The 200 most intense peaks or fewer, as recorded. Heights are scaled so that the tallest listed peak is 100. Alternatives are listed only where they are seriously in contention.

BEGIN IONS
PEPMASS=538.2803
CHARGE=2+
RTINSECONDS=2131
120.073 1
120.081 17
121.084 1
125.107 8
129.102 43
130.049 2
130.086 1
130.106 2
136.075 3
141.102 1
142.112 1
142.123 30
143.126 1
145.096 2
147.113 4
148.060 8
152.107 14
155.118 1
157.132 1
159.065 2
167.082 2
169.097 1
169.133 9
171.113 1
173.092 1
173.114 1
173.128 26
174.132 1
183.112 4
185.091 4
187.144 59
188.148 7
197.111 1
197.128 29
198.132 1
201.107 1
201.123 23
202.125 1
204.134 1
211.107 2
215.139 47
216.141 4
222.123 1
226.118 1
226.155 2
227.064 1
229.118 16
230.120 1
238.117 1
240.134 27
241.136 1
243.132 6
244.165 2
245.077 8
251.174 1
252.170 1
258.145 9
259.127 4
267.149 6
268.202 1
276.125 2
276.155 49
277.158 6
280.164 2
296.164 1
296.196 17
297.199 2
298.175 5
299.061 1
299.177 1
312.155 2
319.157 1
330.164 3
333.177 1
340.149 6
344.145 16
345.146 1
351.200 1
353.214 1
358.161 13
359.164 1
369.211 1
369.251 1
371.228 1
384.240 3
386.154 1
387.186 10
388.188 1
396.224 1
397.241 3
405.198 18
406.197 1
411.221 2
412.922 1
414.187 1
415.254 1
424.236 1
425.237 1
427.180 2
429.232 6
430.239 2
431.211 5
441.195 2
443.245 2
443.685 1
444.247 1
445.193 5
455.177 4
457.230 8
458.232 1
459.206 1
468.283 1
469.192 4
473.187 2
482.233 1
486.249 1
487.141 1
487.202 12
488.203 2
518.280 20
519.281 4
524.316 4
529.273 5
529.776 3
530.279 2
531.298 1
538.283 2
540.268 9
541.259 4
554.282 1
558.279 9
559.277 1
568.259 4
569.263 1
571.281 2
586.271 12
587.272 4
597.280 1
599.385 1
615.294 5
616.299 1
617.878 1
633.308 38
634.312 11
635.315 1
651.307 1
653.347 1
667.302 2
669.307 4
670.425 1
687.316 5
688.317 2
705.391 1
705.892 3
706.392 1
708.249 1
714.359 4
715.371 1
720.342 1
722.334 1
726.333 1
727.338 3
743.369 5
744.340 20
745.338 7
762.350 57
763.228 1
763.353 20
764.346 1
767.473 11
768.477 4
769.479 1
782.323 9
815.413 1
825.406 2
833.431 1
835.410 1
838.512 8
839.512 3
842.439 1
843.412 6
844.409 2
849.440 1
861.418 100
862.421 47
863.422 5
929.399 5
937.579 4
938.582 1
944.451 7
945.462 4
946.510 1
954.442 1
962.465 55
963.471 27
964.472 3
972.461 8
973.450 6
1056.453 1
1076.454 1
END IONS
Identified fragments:
y1	148.06
y2	276.16
y3	405.20
y4	518.28
y5	633.31
y6	762.35
y7	861.42
y7++	431.21
y8	962.47
b2	215.14
b4	443.25
b5	558.28
y1-H2O	130.05
y2-H2O	258.15
y2-NH3	259.13
y3-H2O	387.19
y5-H2O	615.29
y6-H2O	744.34
y7-H2O	843.41
y8-H2O	944.45
b2-H2O	197.13
b3-H2O	296.20
b4-H2O	425.24
b5-H2O	540.27
b6-H2O	653.35
a2	187.14
a4	415.25
a5	530.28
p-H2O++	529.27
p++	538.28
int. TV-CO	173.13
int. TV-H2O	183.11
int. TV	201.12
int. VE-H2O	211.11
int. ED-H2O	227.06
int. VE	229.12
int. LE	243.13
int. ED	245.08
int. TVE-H2O	312.16
int. TVE	330.16
int. EDL-H2O	340.15
int. VED	344.15
int. EDL	358.16
int. LEK	371.23
int. TVED	445.19
int. VEDL	457.23
int. EDLE	487.20
int. TV-CO M+1	174.13
a2 M+1	188.15
b2-H2O M+1	198.13
int. TV M+1	202.13
b2 M+1	216.14
int. VE M+1	230.12
y2 M+1	277.16
b3-H2O M+1	297.20
int. VED M+1	345.15
int. EDL M+1	359.16
y3-H2O M+1	388.19
y3 M+1	406.20
b4 M+1	444.25
int. VEDL M+1	458.23
int. EDLE M+1	488.20
y4 M+1	519.28
p-H2O++ M+1	529.78
b5 M+1	559.28
y5-H2O M+1	616.30
y5 M+1	634.31
y5 M+2	635.32
y6-H2O M+1	745.34
y6 M+1	763.35
y7-H2O M+1	844.41
y7 M+1	862.42
y7 M+2	863.42
y8-H2O M+1	945.46
y8 M+1	963.47
y8 M+2	964.47
Peptide matches: {"LTVEDLEKE": "99%"}
Modifications: none
Monoisotopic mass: 1074.5445 Da
Explained intensity: 69%
Backbone bonds with an ion: 8 of 8
Source protein: Microtubule-associated protein RP/EB family member 1 (MAPRE1, Q15691)
Organism: Homo sapiens
Observed mass: 1074.546 Da

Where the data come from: Organism: Homo sapiens. Fragment ions were generated by HCD.